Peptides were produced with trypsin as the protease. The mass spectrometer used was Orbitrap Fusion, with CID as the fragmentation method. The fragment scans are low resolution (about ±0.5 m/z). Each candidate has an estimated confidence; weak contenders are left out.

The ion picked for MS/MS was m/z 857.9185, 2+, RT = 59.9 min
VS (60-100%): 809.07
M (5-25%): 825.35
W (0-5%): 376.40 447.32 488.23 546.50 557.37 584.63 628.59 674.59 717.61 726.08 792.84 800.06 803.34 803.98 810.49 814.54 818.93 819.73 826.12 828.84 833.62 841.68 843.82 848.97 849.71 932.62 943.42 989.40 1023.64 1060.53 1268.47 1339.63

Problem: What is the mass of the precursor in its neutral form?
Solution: M = (m/z − 1.00728) × 2 = 1713.822 Da.

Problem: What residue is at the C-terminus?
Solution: Lysine, written K.

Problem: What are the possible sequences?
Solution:
* [+229.1629]-EES[+79.9663]AGEEQVAK[+229.1629] | high

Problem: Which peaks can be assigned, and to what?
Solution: 447.32 is y2; 557.37 is b3-H3PO4; 628.59 is b4-H3PO4; 809.07 is precursor-H3PO4²⁺; 943.42 is b7-H3PO4; 1060.53 is y8